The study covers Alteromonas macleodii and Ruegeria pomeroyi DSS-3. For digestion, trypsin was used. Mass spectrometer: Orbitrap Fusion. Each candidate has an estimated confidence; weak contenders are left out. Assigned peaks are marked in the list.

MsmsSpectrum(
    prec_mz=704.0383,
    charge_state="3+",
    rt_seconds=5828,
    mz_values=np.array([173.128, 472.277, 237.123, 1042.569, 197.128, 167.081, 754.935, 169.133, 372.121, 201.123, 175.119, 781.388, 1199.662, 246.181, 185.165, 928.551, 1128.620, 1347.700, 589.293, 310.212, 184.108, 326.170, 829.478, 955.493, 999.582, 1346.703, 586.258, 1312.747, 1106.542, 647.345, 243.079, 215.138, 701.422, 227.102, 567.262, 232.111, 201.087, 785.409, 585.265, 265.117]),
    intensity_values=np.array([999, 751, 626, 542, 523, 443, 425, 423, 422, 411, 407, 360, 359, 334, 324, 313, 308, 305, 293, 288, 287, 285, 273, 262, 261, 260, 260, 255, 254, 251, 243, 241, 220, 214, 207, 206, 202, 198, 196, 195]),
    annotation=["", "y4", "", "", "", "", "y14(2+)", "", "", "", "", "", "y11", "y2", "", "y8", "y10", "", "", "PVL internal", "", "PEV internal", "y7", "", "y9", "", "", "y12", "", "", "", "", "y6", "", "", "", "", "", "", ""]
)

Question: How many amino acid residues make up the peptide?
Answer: Residue count: 19.

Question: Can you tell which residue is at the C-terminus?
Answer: Residue: lysine (K).

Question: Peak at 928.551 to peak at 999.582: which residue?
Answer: Here the gap is 71.031, a match for alanine (A) with its residue mass of 71.037.

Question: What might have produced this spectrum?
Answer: (-17.03)-QM(+15.99)ELTPVLAEAVQTKPEVK, highly likely; or (-17.03)-QMELTP(+15.99)VLAEAVQTKPEVK, less likely